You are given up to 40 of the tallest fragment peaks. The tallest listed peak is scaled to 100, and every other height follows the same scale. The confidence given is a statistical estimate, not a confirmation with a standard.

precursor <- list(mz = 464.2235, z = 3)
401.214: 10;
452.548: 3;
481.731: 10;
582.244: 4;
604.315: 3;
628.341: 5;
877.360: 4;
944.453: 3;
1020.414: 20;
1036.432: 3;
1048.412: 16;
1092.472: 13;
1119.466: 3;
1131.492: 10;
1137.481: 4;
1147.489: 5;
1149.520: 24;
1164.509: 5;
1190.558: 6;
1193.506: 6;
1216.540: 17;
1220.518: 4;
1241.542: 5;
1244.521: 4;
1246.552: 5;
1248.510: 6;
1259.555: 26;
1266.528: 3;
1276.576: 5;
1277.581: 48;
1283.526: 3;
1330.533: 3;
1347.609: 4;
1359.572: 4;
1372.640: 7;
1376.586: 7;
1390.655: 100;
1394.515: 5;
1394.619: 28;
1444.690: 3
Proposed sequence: IQIAPDSGGLPER and a calcium ion in place of two protons (+37.947 Da), position not fixed by the fragments, fairly confident
Protein match: Far upstream element-binding protein 1 (FUBP1, Q96AE4) | Taxon: Homo sapiens | Measured neutral mass: 1389.649 Da
Marked peaks: 401.214 -> y3; 628.341 -> y6; 1036.432 -> y10; 1149.520 -> y11; 1277.581 -> y12; 1216.540 -> b12; 1259.555 -> y12-H2O; 1390.655 -> prec

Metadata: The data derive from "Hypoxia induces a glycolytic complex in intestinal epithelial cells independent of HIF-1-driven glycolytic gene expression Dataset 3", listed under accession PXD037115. Sample organism: Homo sapiens. The study asks how hypoxia promotes glycolysis beyond HIF-1-driven transcription of glycolytic enzymes. Rate-limiting glycolytic enzymes were immunoprecipitated from Caco-2 intestinal epithelial cells kept in normoxia or hypoxia (1% O2), and their interactomes were analysed by mass spectrometry. Proteins were digested with trypsin. The mass spectrometer was Q Exactive. Processing: isotope clusters collapsed and converted to charge 1; other peaks left as measured.